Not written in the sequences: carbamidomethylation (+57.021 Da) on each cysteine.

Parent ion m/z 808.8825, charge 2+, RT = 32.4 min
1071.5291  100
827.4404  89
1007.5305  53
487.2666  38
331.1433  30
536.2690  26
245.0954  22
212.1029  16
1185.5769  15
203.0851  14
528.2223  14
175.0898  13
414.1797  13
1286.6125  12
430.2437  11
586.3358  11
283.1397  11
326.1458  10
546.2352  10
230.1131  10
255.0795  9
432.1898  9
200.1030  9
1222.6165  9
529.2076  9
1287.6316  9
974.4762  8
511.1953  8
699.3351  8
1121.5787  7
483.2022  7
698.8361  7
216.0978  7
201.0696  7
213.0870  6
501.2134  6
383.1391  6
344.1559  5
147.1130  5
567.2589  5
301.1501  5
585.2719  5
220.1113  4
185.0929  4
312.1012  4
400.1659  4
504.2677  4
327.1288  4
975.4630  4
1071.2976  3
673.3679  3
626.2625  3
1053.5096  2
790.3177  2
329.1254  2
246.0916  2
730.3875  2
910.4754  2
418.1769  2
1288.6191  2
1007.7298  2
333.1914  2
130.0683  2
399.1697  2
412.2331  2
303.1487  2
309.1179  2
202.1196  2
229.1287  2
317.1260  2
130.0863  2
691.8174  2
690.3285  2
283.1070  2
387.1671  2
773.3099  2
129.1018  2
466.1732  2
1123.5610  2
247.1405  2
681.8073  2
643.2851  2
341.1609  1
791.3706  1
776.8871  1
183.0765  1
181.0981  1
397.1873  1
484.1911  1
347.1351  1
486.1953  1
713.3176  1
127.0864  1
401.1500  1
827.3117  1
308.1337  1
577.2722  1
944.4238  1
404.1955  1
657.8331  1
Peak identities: 147.1130: y1 | 333.1914: y2 | 430.2437: y3 | 487.2666: y4 | 586.3358: y5 | 673.3679: y6 | 730.3875: y7 | 827.4404: y8 | 974.4762: y9 | 1071.5291: y10 | 536.2690: y10^2 | 1185.5769: y11 | 1286.6125: y12 | 203.0851: b2 | 331.1433: b3 | 432.1898: b4 | 546.2352: b5 | 643.2851: b6 | 790.3177: b7 | 129.1018: y1-H2O | 130.0863: y1-NH3 | 412.2331: y3-H2O | 910.4754: y9-CH4SO | 1007.5305: y10-CH4SO | 1053.5096: y10-H2O | 504.2677: y10-CH4SO^2 | 1121.5787: y11-CH4SO | 1222.6165: y12-CH4SO | 698.8361: y13-H2O^2 | 699.3351: y13-NH3^2 | 414.1797: b4-H2O | 528.2223: b5-H2O | 529.2076: b5-NH3 | 626.2625: b6-NH3 | 175.0898: a2 | 303.1487: a3 | 404.1955: a4 | 776.8871: p-CH4SO^2 | 200.1030: internal AQ | 202.1196: internal QT-CO | 212.1029: internal NP | 216.0978: internal TN | 230.1131: internal QT | 245.0954: internal PM(+15.99) | 283.1397: internal AQT-H2O | 301.1501: internal AQT | 326.1458: internal QTN-H2O | 341.1609: internal GPW | 344.1559: internal QTN | 399.1697: internal PM(+15.99)PG | 585.2719: internal PM(+15.99)PGSV
Possible peptides:
- MAQTNPM(+15.99)PGSVGPWK, probability 0.99
Bond coverage: 13 of 14
Precursor neutral mass: 1615.750 Da

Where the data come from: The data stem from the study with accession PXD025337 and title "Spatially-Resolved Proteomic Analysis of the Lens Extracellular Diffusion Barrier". The sample under study is from Bos taurus. Conditions of this sample: material: lens cortex (laser capture microdissected). The protein sample was treated with trypsin for digestion. Precursors were fragmented using HCD; instrument: Q Exactive Plus.